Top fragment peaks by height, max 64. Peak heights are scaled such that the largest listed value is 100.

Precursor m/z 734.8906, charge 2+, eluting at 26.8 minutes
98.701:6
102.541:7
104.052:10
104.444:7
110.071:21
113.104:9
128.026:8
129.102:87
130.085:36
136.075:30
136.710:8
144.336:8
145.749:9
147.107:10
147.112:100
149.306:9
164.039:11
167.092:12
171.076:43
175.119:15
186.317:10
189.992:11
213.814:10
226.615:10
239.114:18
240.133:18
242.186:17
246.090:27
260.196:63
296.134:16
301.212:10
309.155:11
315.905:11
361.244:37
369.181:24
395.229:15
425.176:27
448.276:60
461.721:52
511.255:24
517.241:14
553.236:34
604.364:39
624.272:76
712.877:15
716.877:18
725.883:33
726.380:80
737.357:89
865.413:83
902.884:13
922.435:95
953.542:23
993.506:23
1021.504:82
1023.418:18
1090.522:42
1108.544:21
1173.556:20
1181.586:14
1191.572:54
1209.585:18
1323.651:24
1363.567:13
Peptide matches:
#1 H[Carbamidomethyl]TEQALQGVSTLK (likely)
Observed mass: 1467.767 Da
Fragment matches:
y_1 147.112
y_2 260.196
y_3 361.244
y_4 448.276
y_6 604.364
b_2 296.134
b_3 425.176
b_4 553.236
b_5 624.272
b_6 737.357
b_6^2+ 369.181
b_7 865.413
b_8 922.435
b_8^2+ 461.721
b_9 1021.504
b_9^2+ 511.255
b_10 1108.544
b_11 1209.585
y_1-H2O 129.102
y_1-NH3 130.085
y_2-H2O 242.186
b_10-H2O 1090.522
b_11-H2O 1191.572
a_1 167.092
a_9 993.506
a_11 1181.586
precursor-H2O^2+ 725.883
precursor-NH3^2+ 726.380
immonium H 110.071

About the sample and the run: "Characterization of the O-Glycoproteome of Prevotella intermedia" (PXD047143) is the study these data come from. The specimen is from Prevotella intermedia ATCC 25611 = DSM 20706. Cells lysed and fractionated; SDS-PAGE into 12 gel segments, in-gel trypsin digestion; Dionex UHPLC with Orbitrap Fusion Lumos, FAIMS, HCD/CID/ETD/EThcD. Recorded for this sample: strain: ATCC 25611. The sample was digested using trypsin. The mass spectrometer was Orbitrap Fusion Lumos.